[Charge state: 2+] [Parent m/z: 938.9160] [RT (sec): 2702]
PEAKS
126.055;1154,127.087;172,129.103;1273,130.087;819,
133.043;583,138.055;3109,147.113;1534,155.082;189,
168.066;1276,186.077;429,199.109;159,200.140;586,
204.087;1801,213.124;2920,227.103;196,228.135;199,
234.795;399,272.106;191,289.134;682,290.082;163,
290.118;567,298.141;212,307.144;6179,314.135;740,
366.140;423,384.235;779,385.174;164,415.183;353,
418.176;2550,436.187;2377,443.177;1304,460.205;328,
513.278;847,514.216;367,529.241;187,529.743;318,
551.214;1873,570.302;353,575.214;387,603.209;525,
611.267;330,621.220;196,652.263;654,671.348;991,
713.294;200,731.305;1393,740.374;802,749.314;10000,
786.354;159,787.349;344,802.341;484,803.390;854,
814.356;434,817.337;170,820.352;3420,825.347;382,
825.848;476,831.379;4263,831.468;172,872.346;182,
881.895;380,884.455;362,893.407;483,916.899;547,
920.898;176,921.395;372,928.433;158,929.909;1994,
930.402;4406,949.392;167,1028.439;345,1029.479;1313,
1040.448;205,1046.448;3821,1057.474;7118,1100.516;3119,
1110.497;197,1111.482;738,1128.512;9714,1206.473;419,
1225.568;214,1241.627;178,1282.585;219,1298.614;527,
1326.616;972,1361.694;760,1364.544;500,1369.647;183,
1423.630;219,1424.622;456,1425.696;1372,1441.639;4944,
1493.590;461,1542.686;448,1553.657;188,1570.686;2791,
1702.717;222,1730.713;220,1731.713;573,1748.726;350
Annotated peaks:
129.103: y1-H2O
130.087: y1-NH3
133.043: imm. C(cam)
147.113: y1
199.109: int PT
200.140: a2
227.103: int PE
228.135: b2
289.134: y2-H2O
290.082: int EC[Carbamidomethyl]
290.118: y2-NH3
298.141: int PEA
307.144: y2
314.135: int PTD
384.235: b3
385.174: int APTD
418.176: y3-H2O
436.187: y3
443.177: int PTDE
513.278: b4
529.241: b9++
551.214: y4
570.302: b5
603.209: int PTDEC[Carbamidomethyl]
611.267: int PEAPTD
652.263: y5
671.348: b6
731.305: y6-H2O
749.314: y6
802.341: y7-H2O
814.356: b7-NH3
820.352: y7
825.347: y14++
825.848: y14++ iso1
831.379: b7
881.895: y15++
928.433: b8
929.909: precursor-H2O++
930.402: precursor-NH3++
949.392: y8
1028.439: y9-H2O
1029.479: a9
1040.448: b9-NH3
1046.448: y9
1057.474: b9
1100.516: a10
1110.497: b10-H2O
1111.482: b10-NH3
1128.512: b10
1206.473: y10
1225.568: b11
1298.614: a12
1326.616: b12
1364.544: y12
1423.630: b13-H2O
1424.622: b13-NH3
1441.639: b13
1493.590: y13
1542.686: a14
1553.657: b14-NH3
1570.686: b14
1702.717: a15
1730.713: b15
Best hit: NLREGTC[Carbamidomethyl]PEAPTDEC[Carbamidomethyl]K
How sure: near certain
Molecular formula: C74H121N23O30S2 | Error: +4.4 ppm | Bonds covered: 15 of 15 | Source protein: Serotransferrin (TF, P02787) | Residues: 344-359 | Neutral mass: 1875.817 Da | Residues whose order the peaks leave open: none

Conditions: Sample organism: Homo sapiens. Experimental condition: material: stimulated saliva; extract: LysC and trypsin digest; method: nano-LC C18 reversed phase, Q Exactive HF, top12 DDA HCD. The peptides come from proteins digested with trypsin. Fragmentation type: HCD.